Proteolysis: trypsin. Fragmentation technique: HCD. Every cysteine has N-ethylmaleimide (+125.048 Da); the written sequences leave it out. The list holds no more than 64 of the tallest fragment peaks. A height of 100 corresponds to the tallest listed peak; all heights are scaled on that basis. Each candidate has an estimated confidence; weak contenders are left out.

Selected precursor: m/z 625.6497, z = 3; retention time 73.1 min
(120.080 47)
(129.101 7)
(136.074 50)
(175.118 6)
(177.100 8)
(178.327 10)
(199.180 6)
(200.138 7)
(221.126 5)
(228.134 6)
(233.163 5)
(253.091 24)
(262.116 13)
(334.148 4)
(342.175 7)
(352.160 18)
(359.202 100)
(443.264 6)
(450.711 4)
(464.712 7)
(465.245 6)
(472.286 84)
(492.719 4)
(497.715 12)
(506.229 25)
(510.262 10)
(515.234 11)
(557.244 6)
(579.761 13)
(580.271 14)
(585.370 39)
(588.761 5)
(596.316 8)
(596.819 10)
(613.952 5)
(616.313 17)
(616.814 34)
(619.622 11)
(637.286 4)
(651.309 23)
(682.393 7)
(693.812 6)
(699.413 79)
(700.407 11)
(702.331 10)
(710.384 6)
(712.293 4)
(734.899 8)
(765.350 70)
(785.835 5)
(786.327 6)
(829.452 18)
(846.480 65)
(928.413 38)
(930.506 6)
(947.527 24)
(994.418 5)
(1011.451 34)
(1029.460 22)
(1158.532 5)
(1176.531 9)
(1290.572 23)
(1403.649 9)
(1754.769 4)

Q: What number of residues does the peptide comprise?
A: It contains 16 residues.

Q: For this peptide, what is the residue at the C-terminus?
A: That is arginine (R).

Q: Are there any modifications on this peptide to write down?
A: No modifications to list.

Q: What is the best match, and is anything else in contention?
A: DHVLDANYTFNIIPSR [0.99]

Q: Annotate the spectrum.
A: 120.080 [immonium F] | 136.074 [immonium Y] | 175.118 [y(1)] | 228.134 [y(4)-NH3++] | 253.091 [b(2)] | 262.116 [internal FN] | 334.148 [b(3)-H2O] | 342.175 [y(3)-NH3] | 352.160 [b(3)] | 359.202 [y(3)] | 464.712 [b(8)++] | 465.245 [b(4)] | 472.286 [y(4)] | 506.229 [b(9)-H2O++] | 515.234 [b(9)++] | 579.761 [b(10)-H2O++] | 580.271 [b(5)] | 585.370 [y(5)] | 651.309 [b(6)] | 693.812 [b(12)-NH3++] | 699.413 [y(6)] | 702.331 [b(12)++] | 765.350 [b(7)] | 829.452 [y(7)-NH3] | 846.480 [y(7)] | 928.413 [b(8)] | 930.506 [y(8)-NH3] | 947.527 [y(8)] | 1011.451 [b(9)-H2O] | 1029.460 [b(9)] | 1176.531 [b(10)] | 1290.572 [b(11)] | 1403.649 [b(12)]